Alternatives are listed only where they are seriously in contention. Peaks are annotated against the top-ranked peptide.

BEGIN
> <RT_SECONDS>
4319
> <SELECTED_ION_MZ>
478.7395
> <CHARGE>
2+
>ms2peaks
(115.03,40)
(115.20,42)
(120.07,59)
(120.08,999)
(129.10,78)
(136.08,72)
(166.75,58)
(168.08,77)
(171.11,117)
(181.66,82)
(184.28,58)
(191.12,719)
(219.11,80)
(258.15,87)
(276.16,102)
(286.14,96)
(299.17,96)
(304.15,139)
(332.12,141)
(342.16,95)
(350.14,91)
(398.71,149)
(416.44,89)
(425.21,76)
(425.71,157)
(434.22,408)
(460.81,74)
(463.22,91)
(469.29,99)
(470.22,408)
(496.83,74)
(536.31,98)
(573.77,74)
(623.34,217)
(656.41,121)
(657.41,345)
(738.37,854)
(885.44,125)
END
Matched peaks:
* 276.16 = y(2)
* 536.31 = y(4)
* 623.34 = y(5)
* 738.37 = y(6)
* 885.44 = y(7)
* 219.11 = b(2)
* 129.10 = y(1)-H2O
* 258.15 = y(2)-H2O
* 191.12 = a(2)
* 332.12 = FDS-H2O internal
* 350.14 = FDS internal
* 120.08 = F immonium
Candidates:
1. AFDSFLEK (confidence 99%)
Calculated mass: 955.4651 Da
Precursor error: -0.7 ppm
Explained intensity: 53%
Stretches of unproven order: F5-L6, E7-K8

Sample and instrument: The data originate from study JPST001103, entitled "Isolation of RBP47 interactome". Organism of origin: Arabidopsis thaliana. Conditions of this sample: material: leaf; extract: anti-GFP immunoprecipitate, on-bead tryptic digest. The proteins had been digested by trypsin. Instrument | LTQ Orbitrap.